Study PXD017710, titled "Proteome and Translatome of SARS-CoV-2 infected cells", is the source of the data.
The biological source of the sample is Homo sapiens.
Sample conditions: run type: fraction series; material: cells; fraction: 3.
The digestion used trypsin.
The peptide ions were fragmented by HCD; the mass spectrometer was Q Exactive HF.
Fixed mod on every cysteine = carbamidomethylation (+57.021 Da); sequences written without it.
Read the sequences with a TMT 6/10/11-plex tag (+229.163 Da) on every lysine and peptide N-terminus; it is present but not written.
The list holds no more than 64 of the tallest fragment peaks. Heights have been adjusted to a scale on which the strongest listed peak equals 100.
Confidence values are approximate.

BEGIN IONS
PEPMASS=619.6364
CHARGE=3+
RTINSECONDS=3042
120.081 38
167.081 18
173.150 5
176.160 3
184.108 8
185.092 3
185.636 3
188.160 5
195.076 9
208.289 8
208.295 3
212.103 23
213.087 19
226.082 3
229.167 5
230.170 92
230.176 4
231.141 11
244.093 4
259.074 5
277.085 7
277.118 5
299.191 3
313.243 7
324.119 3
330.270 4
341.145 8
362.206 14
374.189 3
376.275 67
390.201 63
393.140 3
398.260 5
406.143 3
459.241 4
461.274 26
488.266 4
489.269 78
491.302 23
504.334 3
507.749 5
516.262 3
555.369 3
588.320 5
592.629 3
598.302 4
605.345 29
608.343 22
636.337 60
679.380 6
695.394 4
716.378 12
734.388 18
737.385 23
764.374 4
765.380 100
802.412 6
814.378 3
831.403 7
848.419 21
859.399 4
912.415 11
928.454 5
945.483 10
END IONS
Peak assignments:
y1: 376.275
y2: 491.302
y3: 605.345
y4: 734.388
y6: 945.483
b1: 390.201
b2: 489.269
b3: 636.337
b4: 765.380
b5: 912.415
y3-NH3: 588.320
y4-H2O: 716.378
y5-NH3: 831.403
y6-NH3: 928.454
b5-CH4SO: 848.419
a1: 362.206
a2: 461.274
a3: 608.343
a4: 737.385
precursor-CH4SO 3+: 598.302
int PN-CO: 184.108
int PN: 212.103
int NE-H2O: 226.082
int NE: 244.093
int EM[+15.9949]-H2O: 259.074
int EM[+15.9949]: 277.085
int FE: 277.118
int PNE: 341.145
Imm-F: 120.081
intact tag: 230.170
Sequences that fit:
  CVFEM[+15.9949]PNENDK | 0.99
PTMs: oxidation on M5; Chemical formula: C73[13C]8H127N17[15N]2O26S2; Calculated monoisotopic mass: 1855.8850 Da; Error: +1.3 ppm; Share of listed intensity explained: 82%; Bonds covered: 9 of 10; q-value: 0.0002; Measured neutral mass: 1855.887 Da